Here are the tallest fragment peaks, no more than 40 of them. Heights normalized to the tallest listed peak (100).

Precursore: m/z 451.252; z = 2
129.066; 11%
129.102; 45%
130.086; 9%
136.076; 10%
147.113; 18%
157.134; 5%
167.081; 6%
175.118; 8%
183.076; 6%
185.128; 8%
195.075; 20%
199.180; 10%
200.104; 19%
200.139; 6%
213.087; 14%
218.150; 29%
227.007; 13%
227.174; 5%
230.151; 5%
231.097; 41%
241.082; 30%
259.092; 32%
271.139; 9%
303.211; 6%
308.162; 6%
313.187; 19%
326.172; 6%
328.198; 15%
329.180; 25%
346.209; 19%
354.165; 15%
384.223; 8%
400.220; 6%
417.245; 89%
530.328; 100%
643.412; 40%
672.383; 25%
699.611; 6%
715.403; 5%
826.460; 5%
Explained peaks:
mz,ion
147.113,y1 +K
218.150,y2 +A
346.209,y3 +Q
417.245,y4 +A
530.328,y5 +L
643.412,y6 +I
259.092,b2 +EE
129.102,y1-H2O
130.086,y1-NH3
200.139,y2-H2O
328.198,y3-H2O
329.180,y3-NH3
400.220,y4-NH3
241.082,b2-H2O
354.165,b3-H2O
231.097,a2
157.134,int LA-CO
185.128,int LA
199.180,int IL-CO
200.104,int AQ
227.174,int IL
271.139,int AQA
313.187,int LAQ
384.223,int LAQA
Peptide call: EEILAQAK
Reliability: secure, 98%
PTMs: none; Share of listed intensity explained: 80%; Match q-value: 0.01; Species: Homo sapiens; Observed mass: 900.489 Da; Order not shown by the fragments: none

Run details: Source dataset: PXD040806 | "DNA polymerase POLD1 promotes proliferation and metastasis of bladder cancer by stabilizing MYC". This sample is of Homo sapiens origin. Conditions of this sample: strain: HEK 293T; material: cells; extract: anti-Flag immunoprecipitate. The proteins underwent trypsin digestion. MS instrument: Orbitrap Exploris 480 | fragmentation: HCD.